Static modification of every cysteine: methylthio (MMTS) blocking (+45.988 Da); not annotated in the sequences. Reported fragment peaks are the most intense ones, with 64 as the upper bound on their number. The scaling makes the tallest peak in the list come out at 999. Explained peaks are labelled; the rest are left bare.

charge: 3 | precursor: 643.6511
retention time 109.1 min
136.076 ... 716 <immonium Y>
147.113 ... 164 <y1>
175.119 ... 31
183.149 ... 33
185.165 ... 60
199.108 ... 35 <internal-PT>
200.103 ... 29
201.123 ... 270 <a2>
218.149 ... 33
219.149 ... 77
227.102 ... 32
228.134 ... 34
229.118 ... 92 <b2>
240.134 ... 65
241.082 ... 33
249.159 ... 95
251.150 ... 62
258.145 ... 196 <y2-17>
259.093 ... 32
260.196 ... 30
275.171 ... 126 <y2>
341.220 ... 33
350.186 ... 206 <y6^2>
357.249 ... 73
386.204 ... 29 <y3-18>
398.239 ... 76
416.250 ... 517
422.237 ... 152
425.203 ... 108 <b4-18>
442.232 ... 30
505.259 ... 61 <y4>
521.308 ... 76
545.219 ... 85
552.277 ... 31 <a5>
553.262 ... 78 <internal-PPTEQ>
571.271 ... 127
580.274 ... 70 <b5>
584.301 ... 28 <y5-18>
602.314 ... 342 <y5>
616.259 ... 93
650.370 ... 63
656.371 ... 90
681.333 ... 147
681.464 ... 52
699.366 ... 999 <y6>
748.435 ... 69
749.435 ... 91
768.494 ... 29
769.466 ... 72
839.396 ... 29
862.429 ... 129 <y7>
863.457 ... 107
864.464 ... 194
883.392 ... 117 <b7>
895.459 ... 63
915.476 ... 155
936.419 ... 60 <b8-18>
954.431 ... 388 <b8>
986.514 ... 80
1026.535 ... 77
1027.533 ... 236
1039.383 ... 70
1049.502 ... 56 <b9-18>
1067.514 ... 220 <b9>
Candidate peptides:
  DIVDHTW(ox)ALYPPTEQK (favoured)
Precursor neutral mass: 1927.931 Da

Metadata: The sample comes from Saccharomyces cerevisiae. Sample conditions: material: whole cell lysate, affinity pulldown eluate; medium: YPD; time: mid-exponential phase. The digest was prepared with trypsin. The data come from Q Exactive.